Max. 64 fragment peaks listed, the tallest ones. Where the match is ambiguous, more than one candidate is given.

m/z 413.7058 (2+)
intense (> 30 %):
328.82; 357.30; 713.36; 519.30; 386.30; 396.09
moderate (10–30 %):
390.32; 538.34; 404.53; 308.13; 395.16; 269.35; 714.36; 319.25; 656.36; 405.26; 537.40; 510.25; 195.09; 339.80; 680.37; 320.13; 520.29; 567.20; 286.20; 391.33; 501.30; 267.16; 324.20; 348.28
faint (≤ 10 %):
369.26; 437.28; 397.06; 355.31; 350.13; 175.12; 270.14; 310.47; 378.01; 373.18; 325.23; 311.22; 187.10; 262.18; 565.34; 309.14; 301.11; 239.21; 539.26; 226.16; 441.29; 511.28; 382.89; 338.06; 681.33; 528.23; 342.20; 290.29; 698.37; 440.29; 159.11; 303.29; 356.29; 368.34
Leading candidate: LGHEAGDK
Est. probability: 99%
Alternatives: none in contention
PTMs: none; Calculated mass: 825.3981 Da; Precursor mass error: -1.2 ppm; Backbone bonds with an ion: 7 of 7; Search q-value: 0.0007
Assignments:
262.18 → y2+
319.25 → y3+
390.32 → y4+
519.30 → y5+
656.36 → y6+
328.82 → y6++
713.36 → y7+
357.30 → y7++
308.13 → b3+
437.28 → b4+
565.34 → b6+
680.37 → b7+
301.11 → y3-H2O+
373.18 → y4-NH3+
501.30 → y5-H2O+
290.29 → b3-H2O+
520.29 → y5+ M+1
681.33 → b7+ M+1
714.36 → y7+ M+1

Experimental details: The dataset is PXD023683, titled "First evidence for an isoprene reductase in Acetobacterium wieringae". Recorded for this sample: organism: enrichment culture (Acetobacterium wieringae and Comamonas sp.); material: cells; medium: H2/bicarbonate minimal medium; treatment: no isoprene; time: 10 days. Proteolysis was carried out with trypsin. MS2 spectra: HCD, acquired on Orbitrap Fusion Lumos. Expect fragment mass errors of up to 0.5 m/z.